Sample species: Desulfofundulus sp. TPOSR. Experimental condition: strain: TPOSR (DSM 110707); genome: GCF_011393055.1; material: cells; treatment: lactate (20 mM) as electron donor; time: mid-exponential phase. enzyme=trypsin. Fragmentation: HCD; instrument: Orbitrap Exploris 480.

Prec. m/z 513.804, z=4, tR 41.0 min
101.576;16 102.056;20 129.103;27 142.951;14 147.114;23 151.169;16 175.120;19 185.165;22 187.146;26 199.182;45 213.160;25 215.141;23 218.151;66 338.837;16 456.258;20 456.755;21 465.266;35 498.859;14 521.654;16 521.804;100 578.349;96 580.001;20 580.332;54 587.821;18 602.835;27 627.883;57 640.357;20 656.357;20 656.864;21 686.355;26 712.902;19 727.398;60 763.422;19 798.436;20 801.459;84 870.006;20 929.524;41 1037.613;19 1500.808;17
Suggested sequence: EKLENLAVLLQGALRADAK - fairly high, 90%
PTMs: none
Calculated mass: 2051.1739 Da
Measured neutral mass: 2051.187 Da
Interpreted peaks: 147.114 y1 | 218.151 y2 | 801.459 y8 | 929.524 y9 | 465.266 y9++ | 521.804 y10++ | 578.349 y11++ | 627.883 y12++ | 727.398 b6 | 798.436 b7 | 129.103 y1-H2O | 456.258 y9-H2O++ | 456.755 y9-NH3++ | 102.056 a1 | 185.165 internal VL-CO | 213.160 internal VL